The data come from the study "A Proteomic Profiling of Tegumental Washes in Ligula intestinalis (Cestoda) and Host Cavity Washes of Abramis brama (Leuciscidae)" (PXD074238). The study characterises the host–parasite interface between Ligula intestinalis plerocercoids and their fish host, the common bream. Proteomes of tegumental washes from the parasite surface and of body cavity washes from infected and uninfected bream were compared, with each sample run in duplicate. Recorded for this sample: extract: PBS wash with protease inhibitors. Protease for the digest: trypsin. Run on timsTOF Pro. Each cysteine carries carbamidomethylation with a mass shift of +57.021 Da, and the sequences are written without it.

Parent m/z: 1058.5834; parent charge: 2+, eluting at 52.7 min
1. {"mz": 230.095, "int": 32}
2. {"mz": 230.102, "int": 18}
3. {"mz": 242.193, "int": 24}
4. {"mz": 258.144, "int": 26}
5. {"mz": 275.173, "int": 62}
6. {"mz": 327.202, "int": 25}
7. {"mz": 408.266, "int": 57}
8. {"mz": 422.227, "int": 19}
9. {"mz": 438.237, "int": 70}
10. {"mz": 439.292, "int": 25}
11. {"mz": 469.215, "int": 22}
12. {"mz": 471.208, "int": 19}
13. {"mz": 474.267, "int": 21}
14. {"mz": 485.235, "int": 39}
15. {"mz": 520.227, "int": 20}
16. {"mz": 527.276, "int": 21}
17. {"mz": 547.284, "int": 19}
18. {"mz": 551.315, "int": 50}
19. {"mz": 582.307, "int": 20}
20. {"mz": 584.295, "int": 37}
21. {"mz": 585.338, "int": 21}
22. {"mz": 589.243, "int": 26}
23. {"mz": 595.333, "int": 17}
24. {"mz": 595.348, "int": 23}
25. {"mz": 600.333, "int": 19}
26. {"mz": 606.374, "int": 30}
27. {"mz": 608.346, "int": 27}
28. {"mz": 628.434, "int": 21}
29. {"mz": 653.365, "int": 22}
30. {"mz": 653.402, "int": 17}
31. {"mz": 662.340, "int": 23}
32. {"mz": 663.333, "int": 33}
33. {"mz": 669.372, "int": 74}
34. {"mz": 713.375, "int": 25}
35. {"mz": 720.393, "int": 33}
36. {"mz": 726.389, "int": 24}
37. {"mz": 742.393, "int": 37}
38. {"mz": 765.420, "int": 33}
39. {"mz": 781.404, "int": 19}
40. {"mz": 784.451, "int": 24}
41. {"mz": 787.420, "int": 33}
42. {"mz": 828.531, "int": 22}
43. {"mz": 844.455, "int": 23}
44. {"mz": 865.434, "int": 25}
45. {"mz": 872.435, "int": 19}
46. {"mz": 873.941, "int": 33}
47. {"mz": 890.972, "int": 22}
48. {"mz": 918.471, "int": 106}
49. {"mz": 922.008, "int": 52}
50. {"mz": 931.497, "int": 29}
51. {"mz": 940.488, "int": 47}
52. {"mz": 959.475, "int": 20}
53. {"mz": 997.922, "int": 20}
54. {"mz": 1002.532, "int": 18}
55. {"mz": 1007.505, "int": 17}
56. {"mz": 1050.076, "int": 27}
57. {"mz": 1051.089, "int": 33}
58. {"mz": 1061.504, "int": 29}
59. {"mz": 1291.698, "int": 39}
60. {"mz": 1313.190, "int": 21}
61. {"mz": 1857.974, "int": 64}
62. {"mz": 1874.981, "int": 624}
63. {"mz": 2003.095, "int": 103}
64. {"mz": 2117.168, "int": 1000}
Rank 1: IKPCIGGVILFHETLYQK (0.99)
Elemental formula: C99H158N24O25S
Monoisotopic mass: 2115.1551 Da
Explained intensity: 37%
Bond coverage: 10 of 17
Ions assigned:
ion	m/z
y2-NH3	258.144
y2	275.173
int. IGGV	327.202
y3	438.237
y4	551.315
b5-NH3	595.333
b6	669.372
b7	726.389
y6	781.404
y7	918.471
precursor-NH3 2+	1050.076
y10	1291.698
y16-NH3	1857.974
y16	1874.981
y17	2003.095